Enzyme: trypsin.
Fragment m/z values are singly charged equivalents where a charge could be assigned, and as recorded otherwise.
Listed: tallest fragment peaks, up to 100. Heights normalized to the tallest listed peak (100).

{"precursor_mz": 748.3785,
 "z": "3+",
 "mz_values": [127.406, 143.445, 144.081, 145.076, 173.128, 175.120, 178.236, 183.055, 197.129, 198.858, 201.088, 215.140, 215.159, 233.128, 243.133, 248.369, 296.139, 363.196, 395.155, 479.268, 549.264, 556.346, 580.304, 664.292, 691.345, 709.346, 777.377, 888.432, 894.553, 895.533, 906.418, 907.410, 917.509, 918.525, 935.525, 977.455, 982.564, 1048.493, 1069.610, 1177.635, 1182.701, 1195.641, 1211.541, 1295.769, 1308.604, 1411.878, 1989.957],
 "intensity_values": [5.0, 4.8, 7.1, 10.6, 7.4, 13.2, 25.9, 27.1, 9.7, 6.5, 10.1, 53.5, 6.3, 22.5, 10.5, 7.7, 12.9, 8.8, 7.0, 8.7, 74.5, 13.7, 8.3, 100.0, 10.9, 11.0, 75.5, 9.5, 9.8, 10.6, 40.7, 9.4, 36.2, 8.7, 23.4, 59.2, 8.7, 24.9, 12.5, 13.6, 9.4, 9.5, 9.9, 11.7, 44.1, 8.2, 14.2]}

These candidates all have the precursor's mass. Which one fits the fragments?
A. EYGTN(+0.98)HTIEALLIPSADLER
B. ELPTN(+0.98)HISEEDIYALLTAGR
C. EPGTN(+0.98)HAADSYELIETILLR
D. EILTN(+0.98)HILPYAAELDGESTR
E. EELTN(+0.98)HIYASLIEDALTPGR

D fits best. Ion matches (b and y): 1 for A, 2 for B, 1 for C, 14 for D and 1 for E.

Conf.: 90%
Interpreted peaks: 175.120 y1 | 201.088 int AE | 215.140 a2 | 243.133 b2 | 363.196 y3 | 549.264 y5 | 664.292 y6 | 691.345 b6-H2O | 709.346 b6 | 777.377 y7 | 906.418 y8 | 917.509 b8-H2O | 935.525 b8 | 977.455 y9 | 1048.493 y10 | 1177.635 b10-H2O | 1195.641 b10 | 1211.541 y11 | 1308.604 y12